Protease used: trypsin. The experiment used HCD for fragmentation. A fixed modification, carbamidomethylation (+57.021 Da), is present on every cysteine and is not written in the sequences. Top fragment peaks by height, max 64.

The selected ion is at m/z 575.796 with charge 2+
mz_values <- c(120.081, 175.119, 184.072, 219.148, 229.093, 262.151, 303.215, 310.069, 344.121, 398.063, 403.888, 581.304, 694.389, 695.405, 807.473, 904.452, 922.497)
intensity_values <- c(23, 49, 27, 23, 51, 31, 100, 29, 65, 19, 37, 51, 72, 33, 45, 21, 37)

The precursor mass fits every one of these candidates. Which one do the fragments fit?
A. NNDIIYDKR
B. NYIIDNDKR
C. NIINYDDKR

Option A, NNDIIYDKR. Ion matches (b and y): 8 for A, 2 for B and 2 for C.

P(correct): 0.99
Assignments:
175.12	y1+
229.09	b2+
303.22	y2+
344.12	b3+
581.30	y4+
694.39	y5+
807.47	y6+
922.50	y7+